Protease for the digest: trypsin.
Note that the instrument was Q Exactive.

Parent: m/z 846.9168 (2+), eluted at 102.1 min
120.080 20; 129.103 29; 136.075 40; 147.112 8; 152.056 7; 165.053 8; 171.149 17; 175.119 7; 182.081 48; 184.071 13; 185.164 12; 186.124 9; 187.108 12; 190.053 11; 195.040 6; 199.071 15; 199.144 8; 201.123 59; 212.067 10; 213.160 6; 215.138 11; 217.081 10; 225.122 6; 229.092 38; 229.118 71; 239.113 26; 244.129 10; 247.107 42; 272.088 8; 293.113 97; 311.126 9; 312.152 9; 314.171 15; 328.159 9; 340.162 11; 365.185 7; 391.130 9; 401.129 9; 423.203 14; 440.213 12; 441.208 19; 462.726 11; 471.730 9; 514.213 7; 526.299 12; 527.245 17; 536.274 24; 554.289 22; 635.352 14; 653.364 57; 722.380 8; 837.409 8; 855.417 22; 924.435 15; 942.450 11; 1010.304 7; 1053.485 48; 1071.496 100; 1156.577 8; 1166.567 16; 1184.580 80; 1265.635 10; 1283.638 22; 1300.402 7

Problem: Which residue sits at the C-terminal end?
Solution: Residue: tyrosine (Y).

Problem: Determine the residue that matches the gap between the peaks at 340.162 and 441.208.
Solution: The observed gap, 101.046, agrees with the residue mass of threonine (T), 101.048.

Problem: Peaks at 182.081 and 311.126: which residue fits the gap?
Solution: The gap is 129.045, which matches glutamate (E), residue mass 129.043.

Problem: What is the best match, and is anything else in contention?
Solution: {"THTTIVSDSELVVEY": "confident, 99%"}

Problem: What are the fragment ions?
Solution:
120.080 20 none; 129.103 29 none; 136.075 40 imm(Y); 147.112 8 none; 152.056 7 none; 165.053 8 none; 171.149 17 int. VV-CO; 175.119 7 none; 182.081 48 y(1); 184.071 13 none; 185.164 12 int. IV-CO; 186.124 9 none; 187.108 12 int. VS; 190.053 11 none; 195.040 6 none; 199.071 15 int. SE-H2O; 199.144 8 int. VV; 201.123 59 int. VE-CO; 212.067 10 none; 213.160 6 int. IV; 215.138 11 int. TI; 217.081 10 int. SE; 225.122 6 none; 229.092 38 none; 229.118 71 int. VE; 239.113 26 b(2); 244.129 10 none; 247.107 42 none; 272.088 8 none; 293.113 97 y(2)-H2O; 311.126 9 y(2); 312.152 9 none; 314.171 15 none; 328.159 9 none; 340.162 11 b(3); 365.185 7 none; 391.130 9 none; 401.129 9 none; 423.203 14 b(4)-H2O; 440.213 12 none; 441.208 19 b(4); 462.726 11 b(9)-H2O 2+; 471.730 9 b(9) 2+; 514.213 7 none; 526.299 12 a(5); 527.245 17 b(10)-H2O 2+; 536.274 24 b(5)-H2O; 554.289 22 b(5); 635.352 14 b(6)-H2O; 653.364 57 b(6); 722.380 8 b(7)-H2O; 837.409 8 b(8)-H2O; 855.417 22 b(8); 924.435 15 b(9)-H2O; 942.450 11 b(9); 1010.304 7 none; 1053.485 48 b(10)-H2O; 1071.496 100 b(10); 1156.577 8 a(11); 1166.567 16 b(11)-H2O; 1184.580 80 b(11); 1265.635 10 b(12)-H2O; 1283.638 22 b(12); 1300.402 7 none